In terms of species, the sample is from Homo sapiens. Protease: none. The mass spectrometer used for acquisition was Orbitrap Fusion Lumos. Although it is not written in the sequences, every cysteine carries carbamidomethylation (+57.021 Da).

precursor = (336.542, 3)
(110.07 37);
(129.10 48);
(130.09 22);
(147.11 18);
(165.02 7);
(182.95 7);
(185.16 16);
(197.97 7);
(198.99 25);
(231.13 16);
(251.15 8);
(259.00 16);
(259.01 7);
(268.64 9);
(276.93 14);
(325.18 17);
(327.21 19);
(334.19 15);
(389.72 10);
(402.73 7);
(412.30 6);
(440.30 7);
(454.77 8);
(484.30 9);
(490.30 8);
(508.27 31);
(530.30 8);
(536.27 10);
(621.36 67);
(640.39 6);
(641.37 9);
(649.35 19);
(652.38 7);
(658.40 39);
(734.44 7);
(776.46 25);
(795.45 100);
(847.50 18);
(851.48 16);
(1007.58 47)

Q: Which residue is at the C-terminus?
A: Lysine, i.e. K.

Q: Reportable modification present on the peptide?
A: No, none to report.

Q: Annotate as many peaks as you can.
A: 147.11 [y1 +K]; 658.40 [y6]; 795.45 [y7 +H]; 454.77 [y8++ +L]; 129.10 [y1-H2O]; 130.09 [y1-NH3]; 641.37 [y6-NH3]; 389.72 [y7-NH3++]; 185.16 [a2]; 110.07 [imm(H)]

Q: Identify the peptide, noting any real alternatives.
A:
* VLHNRGALK - confident, 99%

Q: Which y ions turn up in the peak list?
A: y1, y6, y7 and y8.

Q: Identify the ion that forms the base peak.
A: The ion y7 accounts for m/z 795.45: the last 7 residues (HNRGALK), charge 1+.

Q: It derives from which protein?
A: CMP-N-acetylneuraminate-poly-alpha-2,8-sialyltransferase (ST8SIA4, Q92187), residues 342 to 350.

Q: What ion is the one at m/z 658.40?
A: The signal at m/z 658.40 is annotated y6: the last 6 residues (NRGALK), charge 1+.